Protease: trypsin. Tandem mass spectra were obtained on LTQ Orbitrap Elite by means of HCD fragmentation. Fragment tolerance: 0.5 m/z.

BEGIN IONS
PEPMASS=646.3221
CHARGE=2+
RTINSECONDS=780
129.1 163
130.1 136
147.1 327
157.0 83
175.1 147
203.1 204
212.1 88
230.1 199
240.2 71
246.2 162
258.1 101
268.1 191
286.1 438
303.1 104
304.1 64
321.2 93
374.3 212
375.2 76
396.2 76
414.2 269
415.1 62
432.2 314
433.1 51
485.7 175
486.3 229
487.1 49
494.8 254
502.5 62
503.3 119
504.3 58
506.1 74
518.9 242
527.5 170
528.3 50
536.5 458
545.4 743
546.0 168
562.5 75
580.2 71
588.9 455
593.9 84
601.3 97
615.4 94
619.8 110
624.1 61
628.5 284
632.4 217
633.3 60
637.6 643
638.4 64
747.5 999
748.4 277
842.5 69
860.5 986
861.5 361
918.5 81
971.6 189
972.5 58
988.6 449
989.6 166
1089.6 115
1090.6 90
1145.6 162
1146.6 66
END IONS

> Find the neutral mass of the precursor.
A neutral mass of 1290.630 Da follows from (m/z − 1.00728) × 2.

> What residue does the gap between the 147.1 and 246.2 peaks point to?
The gap comes to 99.1. The residue that fits is valine (V), residue mass 99.1.

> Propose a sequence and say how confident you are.
DSTQIDEEKVK
Probability: 99%

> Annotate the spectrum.
y1 147.1 | y2 246.2 | y3 374.3 | y4 503.3 | y5 632.4 | y6 747.5 | y7 860.5 | y8 988.6 | y8^2 494.8 | y9 1089.6 | y10^2 588.9 | b2 203.1 | b3 304.1 | b4 432.2 | b8 918.5 | b10 1145.6 | y1-H2O 129.1 | y4-NH3 486.3 | y5-NH3 615.4 | y7-H2O 842.5 | y8-NH3 971.6 | b3-H2O 286.1 | b4-H2O 414.2 | b5-NH3 528.3 | a2 175.1 | y9^2 or b5 545.4 | precursor-H2O^2 637.6 | y3 isotope 375.2 | b4 isotope 433.1 | y5 isotope 633.3 | y6 isotope 748.4 | y7 isotope 861.5 | y8-NH3 isotope 972.5 | y8 isotope 989.6 | y9 isotope 1090.6 | b10 isotope 1146.6

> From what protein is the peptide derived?
Uncharacterized protein (Ccel_3122, B8I087, Ruminiclostridium cellulolyticum), residues 44 to 54.

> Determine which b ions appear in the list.
b2, b3, b4, b8 and b10.

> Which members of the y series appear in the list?
y1, y2, y3, y4, y5, y6, y7, y8, y9 and y10.

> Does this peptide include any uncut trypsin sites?
No cut occurred after K9, so the count is 1.